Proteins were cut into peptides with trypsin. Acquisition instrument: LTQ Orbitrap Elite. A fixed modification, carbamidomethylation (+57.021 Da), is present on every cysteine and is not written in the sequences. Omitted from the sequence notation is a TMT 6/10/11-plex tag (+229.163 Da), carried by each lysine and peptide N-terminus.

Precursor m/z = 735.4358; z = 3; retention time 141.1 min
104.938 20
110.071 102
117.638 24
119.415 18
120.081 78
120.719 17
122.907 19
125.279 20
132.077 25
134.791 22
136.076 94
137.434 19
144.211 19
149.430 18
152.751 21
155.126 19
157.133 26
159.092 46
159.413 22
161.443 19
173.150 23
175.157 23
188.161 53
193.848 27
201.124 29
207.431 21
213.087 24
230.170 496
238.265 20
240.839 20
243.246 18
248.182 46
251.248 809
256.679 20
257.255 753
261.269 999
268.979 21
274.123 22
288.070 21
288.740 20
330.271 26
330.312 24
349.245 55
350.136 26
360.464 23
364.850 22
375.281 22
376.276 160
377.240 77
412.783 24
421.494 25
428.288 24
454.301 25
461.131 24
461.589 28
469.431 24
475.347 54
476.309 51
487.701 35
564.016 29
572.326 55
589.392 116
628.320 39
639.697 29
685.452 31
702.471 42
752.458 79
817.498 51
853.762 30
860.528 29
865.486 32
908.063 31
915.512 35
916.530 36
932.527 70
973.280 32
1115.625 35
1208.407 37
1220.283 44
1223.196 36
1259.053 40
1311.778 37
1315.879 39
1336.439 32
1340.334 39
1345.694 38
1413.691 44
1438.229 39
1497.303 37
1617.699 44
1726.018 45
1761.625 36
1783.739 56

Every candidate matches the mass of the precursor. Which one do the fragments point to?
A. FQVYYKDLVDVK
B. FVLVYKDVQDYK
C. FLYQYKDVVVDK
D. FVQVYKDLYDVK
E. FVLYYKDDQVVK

Answer: E

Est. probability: 99%
Labelled peaks: 376.276 is y1, 475.347 is y2, 702.471 is y4, 817.498 is y5, 932.527 is y6, 377.240 is b1, 476.309 is b2, 589.392 is b3, 752.458 is b4, 915.512 is b5, 865.486 is b10++, 685.452 is y4-NH3, 349.245 is a1, 120.081 is imm. F, 136.076 is imm. Y, 230.170 is tag ion